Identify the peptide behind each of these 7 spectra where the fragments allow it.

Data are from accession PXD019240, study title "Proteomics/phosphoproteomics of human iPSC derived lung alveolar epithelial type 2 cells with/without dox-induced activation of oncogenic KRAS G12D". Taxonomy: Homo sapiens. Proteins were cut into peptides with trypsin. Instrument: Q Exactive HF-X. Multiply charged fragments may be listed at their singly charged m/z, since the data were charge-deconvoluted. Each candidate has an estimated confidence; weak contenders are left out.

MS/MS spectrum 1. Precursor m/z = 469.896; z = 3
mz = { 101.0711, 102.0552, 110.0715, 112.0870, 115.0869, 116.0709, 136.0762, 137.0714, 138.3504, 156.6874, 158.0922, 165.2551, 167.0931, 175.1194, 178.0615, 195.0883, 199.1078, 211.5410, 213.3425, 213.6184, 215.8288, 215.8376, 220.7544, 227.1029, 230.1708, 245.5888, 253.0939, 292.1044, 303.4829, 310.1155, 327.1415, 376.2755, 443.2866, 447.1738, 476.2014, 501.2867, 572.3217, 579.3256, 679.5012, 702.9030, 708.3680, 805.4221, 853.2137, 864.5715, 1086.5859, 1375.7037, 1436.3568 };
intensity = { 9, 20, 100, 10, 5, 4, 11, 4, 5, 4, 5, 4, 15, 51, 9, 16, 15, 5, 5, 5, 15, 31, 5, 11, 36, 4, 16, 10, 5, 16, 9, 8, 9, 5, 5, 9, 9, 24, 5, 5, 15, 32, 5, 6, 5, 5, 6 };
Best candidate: unknown

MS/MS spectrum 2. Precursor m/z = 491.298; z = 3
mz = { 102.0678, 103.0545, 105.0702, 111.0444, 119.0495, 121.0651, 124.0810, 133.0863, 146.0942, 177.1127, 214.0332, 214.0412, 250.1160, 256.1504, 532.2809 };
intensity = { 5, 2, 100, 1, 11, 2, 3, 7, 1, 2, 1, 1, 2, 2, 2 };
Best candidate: not identified

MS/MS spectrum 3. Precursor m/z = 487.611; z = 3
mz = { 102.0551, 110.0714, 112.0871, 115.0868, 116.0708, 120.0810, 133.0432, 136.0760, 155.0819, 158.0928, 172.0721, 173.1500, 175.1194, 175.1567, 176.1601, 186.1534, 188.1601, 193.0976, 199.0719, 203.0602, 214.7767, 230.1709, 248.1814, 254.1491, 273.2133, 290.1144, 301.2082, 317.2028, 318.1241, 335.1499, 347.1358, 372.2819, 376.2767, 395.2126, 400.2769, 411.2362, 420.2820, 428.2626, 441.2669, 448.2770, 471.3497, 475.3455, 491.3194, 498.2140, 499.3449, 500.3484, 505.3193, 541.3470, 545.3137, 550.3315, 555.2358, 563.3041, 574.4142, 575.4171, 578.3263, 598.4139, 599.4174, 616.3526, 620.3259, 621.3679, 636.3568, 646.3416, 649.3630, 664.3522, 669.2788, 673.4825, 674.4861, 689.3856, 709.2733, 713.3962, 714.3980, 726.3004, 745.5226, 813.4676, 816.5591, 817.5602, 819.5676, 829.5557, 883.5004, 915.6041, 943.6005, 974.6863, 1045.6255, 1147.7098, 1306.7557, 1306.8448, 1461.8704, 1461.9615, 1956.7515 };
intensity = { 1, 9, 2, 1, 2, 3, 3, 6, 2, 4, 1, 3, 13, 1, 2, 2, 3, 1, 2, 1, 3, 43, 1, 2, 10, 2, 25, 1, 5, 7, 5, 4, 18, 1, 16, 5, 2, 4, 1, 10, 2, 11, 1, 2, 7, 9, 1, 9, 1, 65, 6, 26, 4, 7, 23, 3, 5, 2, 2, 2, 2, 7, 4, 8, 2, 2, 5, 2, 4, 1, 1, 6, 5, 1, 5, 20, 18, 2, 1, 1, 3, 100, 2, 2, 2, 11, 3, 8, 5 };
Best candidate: no confident match

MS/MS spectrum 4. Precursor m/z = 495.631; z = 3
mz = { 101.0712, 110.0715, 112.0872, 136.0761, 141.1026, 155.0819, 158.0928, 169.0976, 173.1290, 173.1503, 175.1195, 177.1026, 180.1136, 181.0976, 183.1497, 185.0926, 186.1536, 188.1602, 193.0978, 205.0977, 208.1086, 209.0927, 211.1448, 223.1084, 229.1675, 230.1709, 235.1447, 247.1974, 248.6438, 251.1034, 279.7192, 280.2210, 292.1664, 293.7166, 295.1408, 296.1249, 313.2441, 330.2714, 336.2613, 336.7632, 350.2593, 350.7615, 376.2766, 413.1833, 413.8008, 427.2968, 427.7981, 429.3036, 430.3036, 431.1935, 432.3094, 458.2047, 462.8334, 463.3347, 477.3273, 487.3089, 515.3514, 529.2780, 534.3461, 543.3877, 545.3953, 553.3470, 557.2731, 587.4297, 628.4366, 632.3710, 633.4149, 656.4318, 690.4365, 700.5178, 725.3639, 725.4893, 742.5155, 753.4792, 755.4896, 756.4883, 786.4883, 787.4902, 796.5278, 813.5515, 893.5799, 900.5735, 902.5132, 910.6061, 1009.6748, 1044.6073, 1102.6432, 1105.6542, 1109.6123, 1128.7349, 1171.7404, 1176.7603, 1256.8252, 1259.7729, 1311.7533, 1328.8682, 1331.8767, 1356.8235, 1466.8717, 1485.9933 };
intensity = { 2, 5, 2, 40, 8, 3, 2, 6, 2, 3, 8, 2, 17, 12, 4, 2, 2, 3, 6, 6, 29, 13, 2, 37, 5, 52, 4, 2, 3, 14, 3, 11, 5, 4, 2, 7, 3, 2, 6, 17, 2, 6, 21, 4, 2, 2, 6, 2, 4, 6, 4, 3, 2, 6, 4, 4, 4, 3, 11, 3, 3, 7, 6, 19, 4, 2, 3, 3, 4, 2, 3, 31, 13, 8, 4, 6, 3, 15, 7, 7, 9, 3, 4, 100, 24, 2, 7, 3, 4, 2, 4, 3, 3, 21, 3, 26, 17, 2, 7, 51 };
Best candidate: no confident match

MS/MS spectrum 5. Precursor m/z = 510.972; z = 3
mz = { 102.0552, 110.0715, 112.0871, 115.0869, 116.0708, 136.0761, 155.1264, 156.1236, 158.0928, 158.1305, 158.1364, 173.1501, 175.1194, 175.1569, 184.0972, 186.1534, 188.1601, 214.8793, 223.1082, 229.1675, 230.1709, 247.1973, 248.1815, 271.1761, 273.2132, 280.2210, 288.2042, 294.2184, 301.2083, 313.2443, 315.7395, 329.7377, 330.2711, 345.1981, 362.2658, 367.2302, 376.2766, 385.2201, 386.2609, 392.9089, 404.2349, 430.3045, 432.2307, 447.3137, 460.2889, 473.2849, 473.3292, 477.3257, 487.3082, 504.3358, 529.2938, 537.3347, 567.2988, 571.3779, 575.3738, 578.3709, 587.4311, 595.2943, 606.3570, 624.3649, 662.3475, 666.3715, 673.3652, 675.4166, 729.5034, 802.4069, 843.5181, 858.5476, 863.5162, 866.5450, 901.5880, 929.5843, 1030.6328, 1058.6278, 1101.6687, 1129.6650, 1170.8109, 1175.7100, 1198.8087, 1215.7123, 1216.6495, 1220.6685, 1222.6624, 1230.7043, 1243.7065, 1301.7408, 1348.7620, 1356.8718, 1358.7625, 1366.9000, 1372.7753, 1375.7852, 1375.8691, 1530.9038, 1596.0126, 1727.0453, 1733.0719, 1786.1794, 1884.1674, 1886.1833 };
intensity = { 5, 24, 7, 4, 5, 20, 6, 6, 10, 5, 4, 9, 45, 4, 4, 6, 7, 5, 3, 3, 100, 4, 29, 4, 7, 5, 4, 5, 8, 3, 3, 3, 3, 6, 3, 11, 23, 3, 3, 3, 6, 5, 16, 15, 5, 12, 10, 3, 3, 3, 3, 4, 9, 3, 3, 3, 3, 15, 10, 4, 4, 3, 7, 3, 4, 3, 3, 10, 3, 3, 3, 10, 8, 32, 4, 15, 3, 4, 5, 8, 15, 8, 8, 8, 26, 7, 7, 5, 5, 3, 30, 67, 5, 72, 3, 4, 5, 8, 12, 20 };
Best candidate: (+229.16)-AAK(+229.16)EAEANLR [98%]
Organism: Homo sapiens
Peak identities: imm(E) = 102.0552, imm(R-NH3) = 112.0871, y1-NH3 = 158.0928, y1 = 175.1194, cleaved tag = 230.1709, y2-NH3 = 271.1761, a1 = 273.2132, y2 = 288.2042, b1 = 301.2083, y3-NH3 = 385.2201, y4 = 473.2849, y6 = 673.3652, b3 = 729.5034, y7 = 802.4069, b4 = 858.5476, a5 = 901.5880, b5 = 929.5843, a6 = 1030.6328, b6 = 1058.6278, a7 = 1101.6687, b7 = 1129.6650, a8 = 1215.7123, y9 = 1230.7043, b8 = 1243.7065, parent = 1530.9038

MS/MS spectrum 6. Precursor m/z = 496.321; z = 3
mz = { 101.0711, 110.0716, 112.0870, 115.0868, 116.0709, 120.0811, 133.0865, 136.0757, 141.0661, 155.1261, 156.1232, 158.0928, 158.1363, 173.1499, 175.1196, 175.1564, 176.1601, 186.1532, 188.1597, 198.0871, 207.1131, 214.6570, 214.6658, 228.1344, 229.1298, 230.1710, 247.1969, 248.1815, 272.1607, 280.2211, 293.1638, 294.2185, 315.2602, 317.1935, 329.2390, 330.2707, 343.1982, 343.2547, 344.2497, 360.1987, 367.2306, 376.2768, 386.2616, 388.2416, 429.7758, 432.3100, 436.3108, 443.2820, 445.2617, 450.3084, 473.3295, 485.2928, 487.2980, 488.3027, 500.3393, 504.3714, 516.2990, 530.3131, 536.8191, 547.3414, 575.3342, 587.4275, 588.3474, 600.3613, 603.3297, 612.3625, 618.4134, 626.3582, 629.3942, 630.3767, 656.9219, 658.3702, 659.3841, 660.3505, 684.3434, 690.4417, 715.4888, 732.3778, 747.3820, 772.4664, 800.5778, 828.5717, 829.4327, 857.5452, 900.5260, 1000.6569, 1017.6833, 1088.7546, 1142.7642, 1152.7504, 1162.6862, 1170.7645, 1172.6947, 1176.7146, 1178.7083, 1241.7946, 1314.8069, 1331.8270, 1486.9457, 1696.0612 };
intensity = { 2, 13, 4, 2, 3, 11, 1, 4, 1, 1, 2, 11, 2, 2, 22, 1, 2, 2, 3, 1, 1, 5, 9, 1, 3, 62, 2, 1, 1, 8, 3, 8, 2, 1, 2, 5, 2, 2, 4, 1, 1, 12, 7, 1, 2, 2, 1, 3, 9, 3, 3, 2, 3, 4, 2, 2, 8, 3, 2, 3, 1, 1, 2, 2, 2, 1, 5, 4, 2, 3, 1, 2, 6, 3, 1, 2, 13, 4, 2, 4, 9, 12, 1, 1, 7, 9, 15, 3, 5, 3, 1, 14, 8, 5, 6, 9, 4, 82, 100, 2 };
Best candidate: no confident match

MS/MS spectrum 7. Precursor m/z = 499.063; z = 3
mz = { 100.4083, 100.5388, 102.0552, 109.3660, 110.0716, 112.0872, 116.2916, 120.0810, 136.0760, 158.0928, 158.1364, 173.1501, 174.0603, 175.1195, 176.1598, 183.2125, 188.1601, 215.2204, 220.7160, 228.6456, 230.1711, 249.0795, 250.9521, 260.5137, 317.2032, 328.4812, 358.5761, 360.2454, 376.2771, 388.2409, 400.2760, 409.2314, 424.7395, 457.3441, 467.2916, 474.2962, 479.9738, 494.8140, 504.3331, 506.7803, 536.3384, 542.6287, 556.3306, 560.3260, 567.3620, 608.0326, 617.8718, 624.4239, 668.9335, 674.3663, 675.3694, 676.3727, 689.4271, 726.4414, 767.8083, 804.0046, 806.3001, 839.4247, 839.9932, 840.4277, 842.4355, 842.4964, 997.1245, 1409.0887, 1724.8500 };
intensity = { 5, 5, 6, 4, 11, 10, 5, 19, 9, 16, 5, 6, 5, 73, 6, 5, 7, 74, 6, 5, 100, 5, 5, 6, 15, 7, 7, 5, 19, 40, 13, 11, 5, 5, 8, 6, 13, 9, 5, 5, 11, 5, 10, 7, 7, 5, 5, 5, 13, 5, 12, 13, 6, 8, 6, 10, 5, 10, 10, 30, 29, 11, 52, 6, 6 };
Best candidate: no confident match